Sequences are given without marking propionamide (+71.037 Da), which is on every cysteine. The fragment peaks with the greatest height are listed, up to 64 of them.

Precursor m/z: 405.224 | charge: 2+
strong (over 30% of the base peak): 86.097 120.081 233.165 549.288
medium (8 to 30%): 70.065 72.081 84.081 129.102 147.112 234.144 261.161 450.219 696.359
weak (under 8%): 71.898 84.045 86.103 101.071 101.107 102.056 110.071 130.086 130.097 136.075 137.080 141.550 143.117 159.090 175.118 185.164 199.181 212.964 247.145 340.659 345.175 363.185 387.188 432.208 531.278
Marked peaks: 72.081 (imm V), 84.045 (imm E-H2O), 84.081 (imm K-NH3), 86.097 (imm L/I), 101.107 (imm K), 102.056 (imm E), 120.081 (imm F), 129.102 (y1-H2O), 130.086 (y1-NH3), 147.112 (y1), 233.165 (a2), 234.144 (y2), 247.145 (int(FV)), 261.161 (b2), 345.175 (y3-H2O), 363.185 (y3), 432.208 (y4-H2O), 450.219 (y4), 531.278 (y5-H2O), 549.288 (y5), 696.359 (y6)
Best hit: LFVSESK
Match confidence: 0.70
Lower-ranked matches: IFVSESK 0.30
These differ only by I and L, which have the same mass.
Precursor neutral mass: 808.433 Da

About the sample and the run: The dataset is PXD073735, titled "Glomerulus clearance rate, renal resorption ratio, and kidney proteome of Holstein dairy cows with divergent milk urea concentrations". Sample source (organism): Bos taurus. Sample details: strain: German Holstein; material: kidney cortex and medulla; medium: total mixed ration, 15% crude protein. The peptides come from proteins digested with trypsin. Instrument for these spectra: Q Exactive HF.